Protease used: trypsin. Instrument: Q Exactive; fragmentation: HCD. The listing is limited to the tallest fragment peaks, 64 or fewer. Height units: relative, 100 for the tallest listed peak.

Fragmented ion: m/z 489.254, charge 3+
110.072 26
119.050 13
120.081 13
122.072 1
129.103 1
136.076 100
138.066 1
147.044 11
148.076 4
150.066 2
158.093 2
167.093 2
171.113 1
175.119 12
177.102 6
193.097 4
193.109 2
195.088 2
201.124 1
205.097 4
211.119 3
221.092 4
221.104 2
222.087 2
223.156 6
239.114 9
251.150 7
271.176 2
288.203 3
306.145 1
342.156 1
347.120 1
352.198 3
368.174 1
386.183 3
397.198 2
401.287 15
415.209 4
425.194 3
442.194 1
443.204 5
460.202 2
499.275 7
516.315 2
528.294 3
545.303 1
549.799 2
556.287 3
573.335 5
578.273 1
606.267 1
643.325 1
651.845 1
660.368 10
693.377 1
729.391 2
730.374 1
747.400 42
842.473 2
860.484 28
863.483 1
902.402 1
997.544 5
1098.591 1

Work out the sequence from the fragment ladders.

Precursor m/z = 489.254, charge = 3+, neutral mass = 1464.740 Da.

y-ion series, C-terminus onward, starting at 19.018 (water plus a proton):
y1 175.119: +156.101 = R
y2 288.203: +113.084 = L/I
y3 401.287: +113.084 = L/I
y4 516.315: +115.028 = D
y5 573.335: +57.020 = G
y6 660.368: +87.033 = S
y7 747.400: +87.032 = S
y8 860.484: +113.084 = L/I
y9 997.544: +137.060 = H
y10 1098.591: +101.047 = T
From the end of the y ladder to the whole peptide (MH+): 367.16 = a gap, not read here

b series, read from the N-terminus, starting from a proton (1.007):
b2 221.092: +220.085 = possibly G + Y (order not shown)
b? 606.267: +385.175 = a gap, not read here

The complement of y 1098.591 lies 147.07 from b 221.092: F

These singly charged ions give only part of the sequence: (220.085 Da)FTHLSSGDLLR. Mass does not tell L from I, so L stands for either.

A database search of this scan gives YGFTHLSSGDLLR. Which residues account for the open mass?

- YG: calculated 220.085, observed 220.085
Its calculated mass is 1464.736 Da, and the precursor gives 1464.740.

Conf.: confident
Identified fragments: 175.119 y1, 288.203 y2, 401.287 y3, 516.315 y4, 573.335 y5, 660.368 y6, 747.400 y7, 860.484 y8, 997.544 y9, 499.275 y9^2+, 1098.591 y10, 549.799 y10^2+, 651.845 y12^2+, 221.092 b2, 606.267 b5, 158.093 y1-NH3, 271.176 y2-NH3, 729.391 y7-H2O, 730.374 y7-NH3, 842.473 y8-H2O, 643.325 y12-NH3^2+, 193.097 a2, 578.273 a5, 177.102 internal GF-CO, 201.124 internal LS, 205.097 internal GF, 211.119 internal TH-CO, 221.104 internal TH-H2O, 223.156 internal HL-CO, 239.114 internal TH, 251.150 internal HL, 306.145 internal GFT, 347.120 internal SSGD, 352.198 internal THL, 368.174 internal FTH-H2O, 386.183 internal FTH, 443.204 internal GFTH, 110.072 Imm-H, 120.081 Imm-F, 136.076 Imm-Y